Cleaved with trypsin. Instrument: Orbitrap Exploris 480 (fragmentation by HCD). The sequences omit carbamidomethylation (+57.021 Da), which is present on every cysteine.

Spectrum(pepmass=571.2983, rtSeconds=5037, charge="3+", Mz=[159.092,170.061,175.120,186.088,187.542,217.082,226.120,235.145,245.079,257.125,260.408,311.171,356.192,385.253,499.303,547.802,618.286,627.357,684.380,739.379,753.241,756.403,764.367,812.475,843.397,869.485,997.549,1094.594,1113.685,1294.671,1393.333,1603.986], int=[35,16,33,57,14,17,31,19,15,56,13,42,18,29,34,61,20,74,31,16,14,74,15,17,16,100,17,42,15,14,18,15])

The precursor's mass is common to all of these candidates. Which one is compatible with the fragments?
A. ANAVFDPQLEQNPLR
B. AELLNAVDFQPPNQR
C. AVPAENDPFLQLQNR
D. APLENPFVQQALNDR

Best fit: A

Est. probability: 99%
Assignments: y7 (869.49) | y5 (627.36) | y6 (756.40) | y9²⁺ (547.80) | b2 (186.09) | b3 (257.13) | y9 (1094.59) | y4 (499.30) | y1 (175.12) | PQ internal (226.12) | y3 (385.25) | b6 (618.29) | b4 (356.19) | y8 (997.55) | y6-NH3 (739.38) | b8 (843.40)